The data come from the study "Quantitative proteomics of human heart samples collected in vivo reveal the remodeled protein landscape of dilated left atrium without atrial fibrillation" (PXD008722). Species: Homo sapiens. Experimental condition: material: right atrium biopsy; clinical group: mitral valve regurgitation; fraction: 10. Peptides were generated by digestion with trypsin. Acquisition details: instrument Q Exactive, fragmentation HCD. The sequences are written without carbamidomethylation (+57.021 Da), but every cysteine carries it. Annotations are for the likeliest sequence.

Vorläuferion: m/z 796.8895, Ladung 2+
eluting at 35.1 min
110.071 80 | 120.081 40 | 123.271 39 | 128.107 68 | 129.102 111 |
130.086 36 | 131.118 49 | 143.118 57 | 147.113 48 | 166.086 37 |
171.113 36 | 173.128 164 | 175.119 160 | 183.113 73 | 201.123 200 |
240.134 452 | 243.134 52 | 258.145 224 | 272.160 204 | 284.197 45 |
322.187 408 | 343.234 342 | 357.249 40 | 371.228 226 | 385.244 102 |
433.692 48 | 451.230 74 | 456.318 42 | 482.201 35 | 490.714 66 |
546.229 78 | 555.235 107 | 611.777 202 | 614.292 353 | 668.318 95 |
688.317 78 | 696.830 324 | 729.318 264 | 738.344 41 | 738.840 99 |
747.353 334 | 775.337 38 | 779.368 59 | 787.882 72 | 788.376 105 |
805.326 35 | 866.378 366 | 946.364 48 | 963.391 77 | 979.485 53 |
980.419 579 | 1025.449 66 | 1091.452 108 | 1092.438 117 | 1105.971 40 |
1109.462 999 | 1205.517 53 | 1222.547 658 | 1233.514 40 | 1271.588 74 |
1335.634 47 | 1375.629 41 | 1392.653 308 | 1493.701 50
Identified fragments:
m/z 110.071: Imm-H
m/z 120.081: Imm-F
m/z 143.118: internal GL-CO
m/z 171.113: internal GL
m/z 173.128: a2+
m/z 175.119: y1+
m/z 183.113: b2-H2O+
m/z 201.123: b2+
m/z 240.134: b3-H2O+
m/z 243.134: internal IE
m/z 258.145: b3+
m/z 272.160: internal TGL
m/z 284.197: internal GLI
m/z 322.187: y2+
m/z 343.234: a4+
m/z 371.228: b4+
m/z 385.244: internal TGLI
m/z 433.692: y6++
m/z 451.230: y3+
m/z 482.201: y7-NH3++
m/z 490.714: y7++
m/z 546.229: y8-H2O++
m/z 555.235: y8++
m/z 611.777: y9++
m/z 614.292: y4+
m/z 668.318: y10++
m/z 688.317: y11-NH3++
m/z 696.830: y11++
m/z 729.318: y5+
m/z 738.344: y12-H2O++
m/z 738.840: y12-NH3++
m/z 747.353: y12++
m/z 787.882: parent-H2O++
m/z 788.376: parent-NH3++
m/z 866.378: y6+
m/z 963.391: y7-NH3+
m/z 979.485: b9+
m/z 980.419: y7+
m/z 1091.452: y8-H2O+
m/z 1092.438: y8-NH3+
m/z 1109.462: y8+
m/z 1205.517: y9-NH3+
m/z 1222.547: y9+
m/z 1271.588: b11+
m/z 1335.634: y10+
m/z 1375.629: y11-NH3+
m/z 1392.653: y11+
m/z 1493.701: y12+
Top hit: VTGLIENHDYEFR
Conf.: confident, 99%
PTMs: none | Molecular formula: C71H105N19O23 | Explained intensity: 92% | Bond coverage: 12 of 12 | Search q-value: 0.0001 | Protein match: Titin (TTN, Q8WZ42) | Location: 23725-23737 | Protein's organism: Homo sapiens | Measured neutral mass: 1591.764 Da | Residues whose order the peaks leave open: none